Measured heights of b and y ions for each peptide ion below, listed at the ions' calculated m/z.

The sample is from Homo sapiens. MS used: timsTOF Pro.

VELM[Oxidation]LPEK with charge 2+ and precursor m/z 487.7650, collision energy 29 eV
[229.118, 45.6%] = b2;
[373.208, 100.0%] = y3;
[486.292, 70.2%] = y4;
[489.238, 52.1%] = b4;
[633.328, 41.5%] = y5;
[746.412, 71.3%] = y6;
[875.454, 73.7%] = y7

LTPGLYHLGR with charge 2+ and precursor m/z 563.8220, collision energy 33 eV
[345.224, 55.6%] = y3;
[482.283, 61.3%] = y4;
[482.297, 31.1%] = b5;
[645.347, 87.5%] = y5;
[645.361, 12.4%] = b6;
[758.431, 50.7%] = y6;
[815.452, 100.0%] = y7;
[895.504, 26.7%] = b8;
[912.505, 49.3%] = y8

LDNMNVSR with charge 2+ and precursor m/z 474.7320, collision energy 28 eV
[229.118, 62.3%] = b2;
[343.161, 39.7%] = b3;
[361.219, 21.1%] = y3;
[474.202, 52.8%] = b4;
[475.262, 100.0%] = y4;
[606.303, 58.8%] = y5;
[687.313, 52.2%] = b6;
[720.346, 44.7%] = y6;
[774.345, 26.1%] = b7;
[835.373, 94.0%] = y7

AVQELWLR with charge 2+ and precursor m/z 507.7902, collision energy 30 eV
[288.203, 14.9%] = y2;
[428.214, 8.8%] = b4;
[474.282, 44.4%] = y3;
[541.298, 7.0%] = b5;
[587.366, 48.9%] = y4;
[716.409, 77.5%] = y5;
[844.468, 100.0%] = y6;
[943.536, 8.0%] = y7

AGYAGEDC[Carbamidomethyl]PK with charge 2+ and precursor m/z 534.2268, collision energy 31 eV
[292.129, 31.2%] = b3;
[404.196, 45.3%] = y3;
[519.223, 43.5%] = y4;
[705.287, 52.5%] = y6;
[776.324, 100.0%] = y7;
[939.388, 35.2%] = y8;
[996.409, 34.4%] = y9

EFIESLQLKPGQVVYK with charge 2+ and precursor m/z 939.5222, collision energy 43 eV
[310.176, 79.6%] = y2;
[390.202, 90.3%] = b3;
[719.361, 60.2%] = b6;
[790.446, 100.0%] = y7;
[847.420, 62.8%] = b7;
[918.541, 49.6%] = y8;
[1031.625, 79.6%] = y9;
[1272.767, 54.0%] = y11;
[1359.799, 16.8%] = y12